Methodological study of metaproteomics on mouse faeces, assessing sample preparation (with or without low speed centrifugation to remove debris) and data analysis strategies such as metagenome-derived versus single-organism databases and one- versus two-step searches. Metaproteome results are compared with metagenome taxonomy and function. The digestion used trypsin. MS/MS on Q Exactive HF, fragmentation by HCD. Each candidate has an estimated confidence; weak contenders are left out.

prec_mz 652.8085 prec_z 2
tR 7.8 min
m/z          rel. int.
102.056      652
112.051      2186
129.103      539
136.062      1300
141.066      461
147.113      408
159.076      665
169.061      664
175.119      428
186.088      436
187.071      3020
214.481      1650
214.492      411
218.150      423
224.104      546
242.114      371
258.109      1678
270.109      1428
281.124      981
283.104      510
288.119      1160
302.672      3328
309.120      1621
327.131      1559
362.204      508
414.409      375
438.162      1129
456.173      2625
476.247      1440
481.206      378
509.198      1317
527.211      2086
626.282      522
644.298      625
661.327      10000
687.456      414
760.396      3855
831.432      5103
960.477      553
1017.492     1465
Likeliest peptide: EGTGEAVGQNGSAK
Confidence: 0.99
Other possibilities: none in contention
PTMs: none | Formula: C51H85N17O23 | Monoisotopic mass: 1303.6004 Da | Bond coverage: 10 of 13 | Observed mass: 1303.602 Da
Assigned peaks:
ion	m/z
a1	102.056
y1-H2O	129.103
y1	147.113
a2	159.076
b2-H2O	169.061
GQ internal	186.088
b2	187.071
y2	218.150
GEA internal	258.109
b3-H2O	270.109
b3	288.119
b4-H2O	327.131
y4	362.204
b5-H2O	456.173
y5	476.247
b6-H2O	527.211
b7-H2O	626.282
y7	661.327
y8	760.396
y9	831.432
y10	960.477
y11	1017.492